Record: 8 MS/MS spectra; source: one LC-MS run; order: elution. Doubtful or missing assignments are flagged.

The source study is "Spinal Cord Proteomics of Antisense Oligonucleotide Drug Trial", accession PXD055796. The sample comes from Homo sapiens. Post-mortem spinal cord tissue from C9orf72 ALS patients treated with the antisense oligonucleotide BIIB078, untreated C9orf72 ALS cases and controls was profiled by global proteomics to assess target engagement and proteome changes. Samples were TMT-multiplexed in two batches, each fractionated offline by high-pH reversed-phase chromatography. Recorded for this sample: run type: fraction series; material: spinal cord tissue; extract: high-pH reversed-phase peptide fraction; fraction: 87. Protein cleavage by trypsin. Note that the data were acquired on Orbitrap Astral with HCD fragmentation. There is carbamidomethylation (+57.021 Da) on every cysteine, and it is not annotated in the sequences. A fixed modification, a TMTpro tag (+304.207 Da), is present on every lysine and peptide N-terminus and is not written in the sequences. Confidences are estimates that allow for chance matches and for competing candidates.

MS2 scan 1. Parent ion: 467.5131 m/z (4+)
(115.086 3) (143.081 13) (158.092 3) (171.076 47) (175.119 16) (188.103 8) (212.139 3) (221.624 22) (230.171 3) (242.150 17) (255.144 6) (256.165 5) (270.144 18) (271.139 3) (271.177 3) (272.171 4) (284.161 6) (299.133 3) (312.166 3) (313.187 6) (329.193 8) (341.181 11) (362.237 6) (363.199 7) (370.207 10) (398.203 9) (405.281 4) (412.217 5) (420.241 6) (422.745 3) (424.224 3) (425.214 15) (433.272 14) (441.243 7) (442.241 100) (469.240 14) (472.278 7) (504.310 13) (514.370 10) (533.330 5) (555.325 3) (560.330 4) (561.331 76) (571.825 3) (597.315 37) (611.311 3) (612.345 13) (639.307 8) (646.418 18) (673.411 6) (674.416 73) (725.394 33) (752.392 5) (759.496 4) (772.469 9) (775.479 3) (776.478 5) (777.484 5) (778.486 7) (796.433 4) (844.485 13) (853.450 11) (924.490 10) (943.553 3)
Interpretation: GAAGLP(ox)GVAGAP(ox)GLP(ox)GPR [likely, 75%]; other [long shot, 25%]
Ion assignments: 115.09 internal AA-CO, 143.08 internal AA, 158.09 y1-NH3+, 171.08 internal P(ox)G, 175.12 y1+, 221.62 y4++, 242.15 internal AGL, 255.14 y2-NH3+, 270.14 internal P(ox)GV, 272.17 y2+, 284.16 internal GLP(ox), 299.13 internal GAP(ox)G, 312.17 y3-NH3+, 313.19 internal AAGL, 329.19 y3+, 341.18 internal GLP(ox)G, 362.24 b1+, 363.20 y7++, 398.20 internal P(ox)GVAG, 405.28 a2+, 425.21 y4-NH3+, 433.27 b2+, 442.24 y4+, 469.24 internal P(ox)GVAGA, 504.31 b3+, 555.33 y5+, 561.33 b4+, 597.32 y13++, 612.35 y6+, 646.42 a5+, 674.42 b5+, 725.39 y7+, 796.43 y8+, 844.49 b7+, 853.45 y9+, 924.49 y10+, 943.55 b8+

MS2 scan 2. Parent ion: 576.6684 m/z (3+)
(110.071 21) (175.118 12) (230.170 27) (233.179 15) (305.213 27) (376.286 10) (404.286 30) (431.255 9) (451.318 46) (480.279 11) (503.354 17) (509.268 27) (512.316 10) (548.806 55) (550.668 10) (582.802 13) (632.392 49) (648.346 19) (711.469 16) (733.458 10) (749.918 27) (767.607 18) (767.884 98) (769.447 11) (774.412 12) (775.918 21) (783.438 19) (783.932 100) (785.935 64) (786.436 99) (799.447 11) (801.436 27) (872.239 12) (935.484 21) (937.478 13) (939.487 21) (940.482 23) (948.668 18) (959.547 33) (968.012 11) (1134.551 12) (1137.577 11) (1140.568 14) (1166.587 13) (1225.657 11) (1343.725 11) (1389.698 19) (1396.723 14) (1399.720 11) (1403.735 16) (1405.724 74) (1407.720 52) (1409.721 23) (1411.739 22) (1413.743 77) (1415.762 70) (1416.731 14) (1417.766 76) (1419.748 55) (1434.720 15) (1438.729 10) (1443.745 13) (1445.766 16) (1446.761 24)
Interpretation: VVEHPEFLK + a sodium ion in place of a proton (+21.982 Da) (site open) [very likely, 90%]
Ion assignments: 110.07 H immonium, 305.21 intact tag, 376.29 a1+, 404.29 b1+, 451.32 y1+, 480.28 y5++, 503.35 b2+, 509.27 b6++, 548.81 y6++, 582.80 b7++, 632.39 b3+, 711.47 y3+, 769.45 b4+, 959.55 y5+, 1225.66 y7+

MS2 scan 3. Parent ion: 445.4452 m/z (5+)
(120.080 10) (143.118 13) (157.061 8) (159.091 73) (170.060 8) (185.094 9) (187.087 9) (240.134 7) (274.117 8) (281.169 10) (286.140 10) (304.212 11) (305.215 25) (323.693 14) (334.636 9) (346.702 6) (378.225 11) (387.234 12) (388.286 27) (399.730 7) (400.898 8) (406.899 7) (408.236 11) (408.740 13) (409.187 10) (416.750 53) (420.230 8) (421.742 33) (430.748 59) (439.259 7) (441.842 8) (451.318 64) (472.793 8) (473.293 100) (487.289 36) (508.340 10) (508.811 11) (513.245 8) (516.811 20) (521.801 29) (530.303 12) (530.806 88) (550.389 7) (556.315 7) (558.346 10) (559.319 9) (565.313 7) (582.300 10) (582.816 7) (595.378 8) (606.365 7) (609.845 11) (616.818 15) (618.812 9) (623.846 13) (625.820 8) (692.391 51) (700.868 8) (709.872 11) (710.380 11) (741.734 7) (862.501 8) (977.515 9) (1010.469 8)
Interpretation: NRPTSISWDGLD(-h2o)SGK [likely, 80%]; NRPTSISWDGLDS(-h2o)GK [long shot, 10%]
Too few site-determining ions to place the modification firmly.
Species: Homo sapiens
Ion assignments, assuming the first: 159.09 W immonium, 274.12 internal SW, 286.14 internal PTS, 305.22 intact tag, 346.70 y4++, 378.23 b4-H2O++, 387.23 b4++, 421.74 b5-H2O++, 430.75 b5++, 441.84 precursor-H2O^5, 451.32 y1+, 487.29 b6++, 508.34 y2+, 521.80 b7-H2O++, 530.81 b7++, 582.30 y8++, 595.38 y3+, 616.82 y9-H2O++, 623.85 b8++, 625.82 y9++, 692.39 y4+, 700.87 b10-H2O++, 709.87 b10++, 710.38 b10++ iso1, 741.73 precursor+++, 862.50 y6+, 977.52 y7+

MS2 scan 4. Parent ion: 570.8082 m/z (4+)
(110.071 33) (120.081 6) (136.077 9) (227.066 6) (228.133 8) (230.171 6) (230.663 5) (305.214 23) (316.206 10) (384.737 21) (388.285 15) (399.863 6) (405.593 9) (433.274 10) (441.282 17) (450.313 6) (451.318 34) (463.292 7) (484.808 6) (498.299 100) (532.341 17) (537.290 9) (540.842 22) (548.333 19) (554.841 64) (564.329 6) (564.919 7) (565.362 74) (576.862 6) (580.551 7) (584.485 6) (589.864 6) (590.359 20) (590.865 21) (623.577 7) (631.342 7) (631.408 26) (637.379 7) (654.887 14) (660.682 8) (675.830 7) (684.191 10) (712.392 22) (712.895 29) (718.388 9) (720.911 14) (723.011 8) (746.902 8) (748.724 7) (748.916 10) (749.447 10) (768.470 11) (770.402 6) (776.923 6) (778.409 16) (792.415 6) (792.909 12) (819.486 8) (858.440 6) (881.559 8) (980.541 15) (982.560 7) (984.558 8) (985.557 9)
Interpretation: QVVHLNLAEDCMNK at M+1 [near certain, 99%]
Formula: C85[13C]14H165N23[15N]4O29S2; Calculated monoisotopic mass: 2278.2059 Da; Bonds covered: 13 of 13; Species: Homo sapiens; Order taken from the database: none
Ion assignments: 110.07 H immonium, 228.13 internal LN, 305.21 intact tag, 384.74 b4++, 433.27 b1+, 441.28 b5++, 451.32 y1+, 498.30 b6++, 532.34 b2+, 548.33 y2-NH3+, 554.84 b7++, 565.36 y2+, 590.36 b8++, 590.87 b8++ iso1, 631.41 b3+, 654.89 b9++, 712.39 b10++, 712.90 b10++ iso1, 768.47 b4+, 792.42 b11++, 881.56 b5+

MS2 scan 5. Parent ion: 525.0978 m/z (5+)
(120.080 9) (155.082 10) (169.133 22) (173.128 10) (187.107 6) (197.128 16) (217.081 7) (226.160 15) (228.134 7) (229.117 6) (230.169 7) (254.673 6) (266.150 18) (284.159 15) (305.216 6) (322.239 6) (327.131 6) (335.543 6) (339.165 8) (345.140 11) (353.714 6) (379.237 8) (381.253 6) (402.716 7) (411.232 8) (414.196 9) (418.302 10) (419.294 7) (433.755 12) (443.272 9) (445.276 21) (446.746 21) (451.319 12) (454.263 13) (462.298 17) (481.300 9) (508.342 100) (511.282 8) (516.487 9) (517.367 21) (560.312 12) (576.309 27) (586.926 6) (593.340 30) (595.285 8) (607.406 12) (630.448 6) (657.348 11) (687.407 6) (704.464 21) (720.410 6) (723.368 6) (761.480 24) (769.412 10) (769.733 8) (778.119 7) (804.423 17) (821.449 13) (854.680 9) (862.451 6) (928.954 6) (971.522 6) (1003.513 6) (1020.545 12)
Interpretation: RMLDAQ(deam)VQTDPVSIGPVGK at M+1 [toss-up, 45%]; other [toss-up, 55%]
Ion assignments: 226.16 y1++, 254.67 y2++, 266.15 internal PVS-H2O, 284.16 internal PVS, 305.22 intact tag, 327.13 internal QTD-H2O, 345.14 internal QTD, 381.25 y5++, 451.32 y1+, 454.26 internal PVSIG, 481.30 y7++, 508.34 y2+, 560.31 b7++, 607.41 y3+, 687.41 y11++, 704.46 y4+, 723.37 b10-H2O++, 761.48 y5+, 821.45 b12-H2O++, 1003.51 b6-NH3+, 1020.55 b6+

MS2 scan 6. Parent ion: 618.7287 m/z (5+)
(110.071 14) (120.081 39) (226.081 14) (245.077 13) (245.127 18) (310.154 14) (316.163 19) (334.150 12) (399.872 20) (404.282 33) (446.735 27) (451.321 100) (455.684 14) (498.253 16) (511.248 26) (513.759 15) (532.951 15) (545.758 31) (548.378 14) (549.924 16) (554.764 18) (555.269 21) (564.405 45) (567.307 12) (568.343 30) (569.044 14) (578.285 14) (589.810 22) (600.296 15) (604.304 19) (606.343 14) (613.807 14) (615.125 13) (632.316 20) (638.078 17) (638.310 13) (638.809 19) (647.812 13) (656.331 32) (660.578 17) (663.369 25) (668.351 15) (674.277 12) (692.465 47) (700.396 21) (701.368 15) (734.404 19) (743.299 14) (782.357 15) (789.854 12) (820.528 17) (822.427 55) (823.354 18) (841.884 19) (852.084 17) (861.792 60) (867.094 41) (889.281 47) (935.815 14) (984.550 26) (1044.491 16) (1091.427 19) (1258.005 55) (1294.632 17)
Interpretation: VSN(deam)GAGTM(ox)SVSLVADENPFAQGALK at M+1 [likely, 70%]; other [long shot, 30%]
Ion assignments: 120.08 F immonium, 404.28 b1+, 451.32 y1+, 564.41 y2+, 568.34 y8++, 606.34 b3+, 615.13 precursor-NH3^5, 663.37 b4+, 692.47 y4+, 734.40 b5+, 820.53 y5+, 1294.63 b11-H2O+

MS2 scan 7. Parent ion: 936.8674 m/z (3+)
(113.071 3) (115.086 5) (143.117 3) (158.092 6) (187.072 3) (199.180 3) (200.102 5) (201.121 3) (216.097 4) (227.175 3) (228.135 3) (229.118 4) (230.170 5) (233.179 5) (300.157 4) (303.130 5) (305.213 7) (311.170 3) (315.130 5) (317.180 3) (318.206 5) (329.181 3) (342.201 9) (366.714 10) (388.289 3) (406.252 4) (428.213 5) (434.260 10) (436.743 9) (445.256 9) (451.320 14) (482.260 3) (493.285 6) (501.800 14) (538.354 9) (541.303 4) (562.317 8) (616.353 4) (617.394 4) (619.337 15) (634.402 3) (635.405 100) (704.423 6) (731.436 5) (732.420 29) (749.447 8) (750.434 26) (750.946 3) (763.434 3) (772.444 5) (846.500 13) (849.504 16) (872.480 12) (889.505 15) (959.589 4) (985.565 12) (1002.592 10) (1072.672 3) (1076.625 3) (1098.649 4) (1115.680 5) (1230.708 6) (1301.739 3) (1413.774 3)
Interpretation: EQ(deam)GLRLLDAQLSTGGIVDPSK at M+2 [very likely, 90%]
Formula: C110[13C]14H210N28[15N]4O40; Calculated monoisotopic mass: 2805.5733 Da; Bonds covered: 12 of 20; Species: Homo sapiens; Order taken from the database: Q2-R5, Q10-T13, G14-I16
Ion assignments: 187.07 internal Q(deam)G, 199.18 internal LL-CO, 200.10 internal AQ, 216.10 internal TGG, 227.18 internal LL, 228.14 internal GGI, 229.12 internal LD, 300.16 internal Q(deam)GL, 303.13 internal STGG, 305.21 intact tag, 311.17 internal QLS-H2O, 315.13 internal DAQ, 318.21 y3++, 329.18 internal QLS, 342.20 internal LLD, 366.71 y4-H2O++, 428.21 internal LDAQ, 434.26 b1+, 436.74 b5-NH3++, 445.26 b5++, 451.32 y1+, 493.29 b6-NH3++, 501.80 b6++, 538.35 y2+, 617.39 y3-H2O+, 635.41 y3+, 732.42 y4-H2O+, 750.43 y4+, 763.43 b11-NH3++, 849.50 y5+, 872.48 b5-NH3+, 889.51 b5+, 985.57 b6-NH3+, 1002.59 b6+, 1076.63 y8+, 1098.65 b7-NH3+, 1115.68 b7+, 1230.71 b8+, 1301.74 b9+

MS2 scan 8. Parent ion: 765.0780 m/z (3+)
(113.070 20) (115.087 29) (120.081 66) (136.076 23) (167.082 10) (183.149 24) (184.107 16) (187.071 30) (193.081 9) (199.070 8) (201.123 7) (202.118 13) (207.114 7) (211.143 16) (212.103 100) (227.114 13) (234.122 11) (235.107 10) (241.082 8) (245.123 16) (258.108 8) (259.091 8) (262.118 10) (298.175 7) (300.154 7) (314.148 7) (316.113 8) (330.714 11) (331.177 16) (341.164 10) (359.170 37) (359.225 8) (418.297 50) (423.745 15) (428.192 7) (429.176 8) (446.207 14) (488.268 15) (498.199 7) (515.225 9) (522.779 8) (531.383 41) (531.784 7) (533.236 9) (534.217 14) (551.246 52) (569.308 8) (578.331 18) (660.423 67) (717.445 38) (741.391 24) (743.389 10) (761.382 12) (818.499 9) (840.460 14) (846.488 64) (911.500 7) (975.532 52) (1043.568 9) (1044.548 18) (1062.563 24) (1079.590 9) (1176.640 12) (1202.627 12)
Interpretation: none found